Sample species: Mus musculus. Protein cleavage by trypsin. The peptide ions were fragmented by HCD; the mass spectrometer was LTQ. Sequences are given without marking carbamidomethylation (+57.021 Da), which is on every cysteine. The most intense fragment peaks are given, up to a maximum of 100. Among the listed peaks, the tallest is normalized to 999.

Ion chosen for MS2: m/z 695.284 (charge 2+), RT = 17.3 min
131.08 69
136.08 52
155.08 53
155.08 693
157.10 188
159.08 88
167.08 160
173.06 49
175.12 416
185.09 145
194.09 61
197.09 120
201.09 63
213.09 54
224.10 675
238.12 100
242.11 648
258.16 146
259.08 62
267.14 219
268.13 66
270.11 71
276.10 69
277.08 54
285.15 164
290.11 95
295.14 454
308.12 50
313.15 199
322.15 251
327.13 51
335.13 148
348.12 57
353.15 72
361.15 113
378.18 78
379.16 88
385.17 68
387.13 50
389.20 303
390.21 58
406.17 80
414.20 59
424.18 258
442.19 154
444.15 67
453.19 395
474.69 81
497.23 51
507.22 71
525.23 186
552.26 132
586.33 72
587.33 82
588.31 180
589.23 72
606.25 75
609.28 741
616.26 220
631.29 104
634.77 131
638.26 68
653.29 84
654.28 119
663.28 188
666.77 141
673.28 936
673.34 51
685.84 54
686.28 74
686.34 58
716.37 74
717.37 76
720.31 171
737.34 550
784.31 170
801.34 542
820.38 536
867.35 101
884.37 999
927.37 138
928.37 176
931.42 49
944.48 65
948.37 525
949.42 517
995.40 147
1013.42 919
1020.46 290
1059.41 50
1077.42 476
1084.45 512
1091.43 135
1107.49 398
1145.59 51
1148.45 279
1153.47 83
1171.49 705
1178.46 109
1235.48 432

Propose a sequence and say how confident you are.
{"GPSAEM(ox)QGYMM(ox)R": 0.95}

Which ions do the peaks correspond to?
m/z 175.12: y1
m/z 322.15: y2
m/z 453.19: y3
m/z 616.26: y4
m/z 673.28: y5
m/z 801.34: y6
m/z 948.37: y7
m/z 474.69: y7++
m/z 1077.42: y8
m/z 1148.45: y9
m/z 1235.48: y10
m/z 666.77: y11++
m/z 155.08: b2
m/z 242.11: b3
m/z 313.15: b4
m/z 442.19: b5
m/z 589.23: b6
m/z 258.16: y2-CH4SO
m/z 389.20: y3-CH4SO
m/z 552.26: y4-CH4SO
m/z 609.28: y5-CH4SO
m/z 737.34: y6-CH4SO
m/z 784.31: y6-NH3
m/z 884.37: y7-CH4SO
m/z 1013.42: y8-CH4SO
m/z 1059.41: y8-H2O
m/z 1084.45: y9-CH4SO
m/z 1171.49: y10-CH4SO
m/z 634.77: y11-CH4SO++
m/z 224.10: b3-H2O
m/z 295.14: b4-H2O
m/z 424.18: b5-H2O
m/z 525.23: b6-CH4SO
m/z 653.29: b7-CH4SO
m/z 285.15: a4
m/z 414.20: a5
m/z 663.28: prec-CH4SO++
m/z 686.28: prec-H2O++
m/z 348.12: int. AEM(ox)
m/z 385.17: int. PSAE
m/z 136.08: immonium Y

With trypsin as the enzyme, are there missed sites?
It has none.